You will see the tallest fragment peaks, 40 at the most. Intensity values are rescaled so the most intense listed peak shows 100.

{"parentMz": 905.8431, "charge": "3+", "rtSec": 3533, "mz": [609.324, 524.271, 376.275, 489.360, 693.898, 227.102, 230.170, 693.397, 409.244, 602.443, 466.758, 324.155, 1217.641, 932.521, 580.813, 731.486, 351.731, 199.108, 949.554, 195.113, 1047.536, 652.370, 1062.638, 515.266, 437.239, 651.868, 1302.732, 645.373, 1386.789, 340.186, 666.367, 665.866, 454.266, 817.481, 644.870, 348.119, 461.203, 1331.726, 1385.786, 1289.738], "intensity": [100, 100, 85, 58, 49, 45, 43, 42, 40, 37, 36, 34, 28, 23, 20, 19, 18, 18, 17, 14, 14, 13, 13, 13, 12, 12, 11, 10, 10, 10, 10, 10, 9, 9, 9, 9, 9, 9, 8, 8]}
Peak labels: y1 +K(+229.16) at 376.275; y2 +L at 489.360; y3 +L at 602.443; y4 +E at 731.486; y5 +W(+31.99) at 949.554; y6 +I at 1062.638; y8++ +PE at 644.870; y9 +P at 1385.786; y9++ at 693.397; b2++ +(+229.16)-K(+229.16)D at 351.731; b3 +D at 817.481; b3++ at 409.244; b4++ +D at 466.758; b5 +D at 1047.536; b5++ at 524.271; b6++ +L at 580.813; b7 +G at 1217.641; b7++ at 609.324; b8++ +I at 665.866; b5-H2O++ at 515.266; int. PP at 195.113; int. PE-CO at 199.108; int. PE at 227.102; int. PPE at 324.155; int. PEI at 340.186; int. W(+31.99)E at 348.119; int. IPPE at 437.239; int. EIW(+31.99) at 461.203; cleaved tag at 230.170; y8++ isotope at 645.373; b8++ isotope at 666.367; y9++ isotope at 693.898; y9 isotope at 1386.789
First choice: (+229.16)-K(+229.16)DDDDLGIPPEIW(+31.99)ELLK(+229.16)
Certainty: high, 90%
Precursor error: +3.2 ppm
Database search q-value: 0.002
From protein: Myosin-binding protein C, fast-type (Mybpc2, Q5XKE0)
Residues: 198-214
Measured neutral mass: 2714.507 Da
Stretches of unproven order: K1-D2, P10-E11

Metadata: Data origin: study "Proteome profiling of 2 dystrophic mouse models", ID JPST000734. The sample under study is from Mus musculus. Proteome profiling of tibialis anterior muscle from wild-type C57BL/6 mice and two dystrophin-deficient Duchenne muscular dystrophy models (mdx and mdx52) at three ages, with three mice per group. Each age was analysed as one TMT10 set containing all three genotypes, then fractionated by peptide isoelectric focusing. Muscle cryosections lysed in SDS, filter-aided digestion with trypsin, TMT10plex labelling, IPG-IEF pH 3.7-4.9 peptide fractionation; nanoLC C18 with DMSO/formic acid gradient, Q Exactive data-dependent top-5 HCD. Sample details: strain: C57BL/6 background; material: tibialis anterior muscle; health: mixed: healthy and Duchenne muscular dystrophy models; time: 80 weeks of age; multiplexed genotypes: wild type, mdx, mdx52 (3 mice each); fraction: IEF fraction 15. Digested with trypsin. Spectra were acquired by HCD fragmentation; the instrument was Q Exactive.